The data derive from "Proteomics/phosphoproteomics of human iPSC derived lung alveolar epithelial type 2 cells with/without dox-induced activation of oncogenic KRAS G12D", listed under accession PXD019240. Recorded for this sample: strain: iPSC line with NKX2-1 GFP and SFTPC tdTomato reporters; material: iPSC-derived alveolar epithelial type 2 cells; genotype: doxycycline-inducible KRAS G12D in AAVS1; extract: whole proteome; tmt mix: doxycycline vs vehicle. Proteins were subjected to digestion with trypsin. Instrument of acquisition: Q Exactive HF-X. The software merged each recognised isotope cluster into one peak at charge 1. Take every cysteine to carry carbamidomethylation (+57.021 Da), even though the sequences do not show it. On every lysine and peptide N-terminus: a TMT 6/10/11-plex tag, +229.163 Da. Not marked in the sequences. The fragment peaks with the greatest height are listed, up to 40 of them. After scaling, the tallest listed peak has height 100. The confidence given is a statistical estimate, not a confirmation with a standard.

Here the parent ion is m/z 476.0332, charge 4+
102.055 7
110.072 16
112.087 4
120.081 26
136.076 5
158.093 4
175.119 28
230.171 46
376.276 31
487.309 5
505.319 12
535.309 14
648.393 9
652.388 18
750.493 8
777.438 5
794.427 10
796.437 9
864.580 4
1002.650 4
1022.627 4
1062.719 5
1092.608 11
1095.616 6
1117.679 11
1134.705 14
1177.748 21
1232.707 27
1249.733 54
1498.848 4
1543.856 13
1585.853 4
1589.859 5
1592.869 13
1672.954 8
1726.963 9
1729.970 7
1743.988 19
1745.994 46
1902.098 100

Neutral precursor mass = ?
By the relation M = (m/z − 1.00728) × 4, M is 1900.104 Da.

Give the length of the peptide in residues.
9 amino acid residues.

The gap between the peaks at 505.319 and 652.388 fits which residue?
The distance between the peaks is 147.069, which fits the residue mass of phenylalanine (F), 147.068.

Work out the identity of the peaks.
376.276 is y1 +K, 505.319 is y2 +E, 652.388 is y3 +F, 750.493 is b2 +YK, 1134.705 is b5 +LRD, 1249.733 is b6 +D, 487.309 is y2-H2O, 1002.650 is b4-NH3, 1117.679 is b5-NH3, 1232.707 is b6-NH3, 102.055 is immonium E, 112.087 is immonium R-NH3, 120.081 is immonium F, 136.076 is immonium Y, 230.171 is cleaved tag

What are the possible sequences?
  YKLRDDFEK - 0.99

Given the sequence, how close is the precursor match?
+0.5 ppm, based on a calculated m/z of 476.0329.